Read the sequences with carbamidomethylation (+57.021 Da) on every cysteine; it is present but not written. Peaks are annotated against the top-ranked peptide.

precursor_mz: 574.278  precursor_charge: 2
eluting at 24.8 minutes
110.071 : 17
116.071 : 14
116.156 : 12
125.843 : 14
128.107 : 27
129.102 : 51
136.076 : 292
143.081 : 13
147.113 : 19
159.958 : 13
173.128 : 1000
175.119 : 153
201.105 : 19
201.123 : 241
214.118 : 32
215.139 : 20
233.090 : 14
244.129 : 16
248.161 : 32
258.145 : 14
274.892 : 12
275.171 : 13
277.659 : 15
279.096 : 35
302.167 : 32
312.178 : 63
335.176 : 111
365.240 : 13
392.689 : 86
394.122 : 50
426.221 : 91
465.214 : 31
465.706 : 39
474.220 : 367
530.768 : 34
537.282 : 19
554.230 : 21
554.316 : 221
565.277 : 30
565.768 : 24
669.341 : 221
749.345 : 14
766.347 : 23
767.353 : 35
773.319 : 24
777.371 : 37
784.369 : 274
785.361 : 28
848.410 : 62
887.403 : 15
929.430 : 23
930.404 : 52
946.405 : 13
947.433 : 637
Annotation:
173.13: a2
947.43: y7
474.22: y7^2
136.08: imm. Y
784.37: y6
201.12: b2
554.32: y4
669.34: y5
175.12: y1
335.18: y5^2
426.22: y3
392.69: y6^2
312.18: y2
930.40: y7-NH3
394.12: internal YDD
465.71: y7-NH3^2
279.10: internal YD
465.21: y7-H2O^2
565.28: precursor-H2O^2
565.77: precursor-NH3^2
929.43: y7-H2O
110.07: imm. H
244.13: internal DK
277.66: y4^2
Assignment: SIYDDKNHR (0.99)
PTMs: none
Chemical formula: C48H74N16O17
Calculated monoisotopic mass: 1146.5418 Da
Cleavages seen: 7 of 8
Observed mass: 1146.541 Da
Specificity: one end was not made by the enzyme
Order not shown by the fragments: S1-I2

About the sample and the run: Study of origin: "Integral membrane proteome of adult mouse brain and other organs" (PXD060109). Species: Mus musculus. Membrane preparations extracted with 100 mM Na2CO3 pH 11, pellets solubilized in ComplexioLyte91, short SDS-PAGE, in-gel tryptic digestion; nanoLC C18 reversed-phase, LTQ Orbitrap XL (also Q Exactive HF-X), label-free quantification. Recorded for this sample: genotype: wild type; material: forebrain; extract: integral membrane fraction (carbonate-extracted); time: adult. Peptides were produced with trypsin as the protease.